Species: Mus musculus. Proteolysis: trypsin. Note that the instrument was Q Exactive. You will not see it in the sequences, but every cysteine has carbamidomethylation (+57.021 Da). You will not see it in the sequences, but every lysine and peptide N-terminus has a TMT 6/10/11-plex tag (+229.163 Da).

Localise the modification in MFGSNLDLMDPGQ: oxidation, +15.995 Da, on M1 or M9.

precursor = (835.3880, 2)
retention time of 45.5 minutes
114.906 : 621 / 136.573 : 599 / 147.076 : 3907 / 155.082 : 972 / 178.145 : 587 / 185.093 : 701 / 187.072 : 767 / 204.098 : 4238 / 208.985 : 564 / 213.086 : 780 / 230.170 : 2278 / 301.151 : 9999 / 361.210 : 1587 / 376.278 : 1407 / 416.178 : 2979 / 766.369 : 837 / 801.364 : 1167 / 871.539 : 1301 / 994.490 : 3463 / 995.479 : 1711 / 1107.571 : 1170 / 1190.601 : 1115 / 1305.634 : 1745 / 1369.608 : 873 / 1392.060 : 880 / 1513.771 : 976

The peptide is MFGSNLDLM[+15.9949]DPGQ, with the modification on M9. Fits M9, not M1: b1 at 361.210, b7 at 994.490 and b8 at 1107.571.

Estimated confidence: 0.99
Fragment matches: y1 = 147.076, y2 = 204.098, y3 = 301.151, y4 = 416.178, b1 = 361.210, b5 = 766.369, b7 = 994.490, b8 = 1107.571, y2-NH3 = 187.072, b9-CH4SO = 1190.601, b10-CH4SO = 1305.634, int(PG) = 155.082, int(DP-CO) = 185.093, int(DP) = 213.086, tag ion = 230.170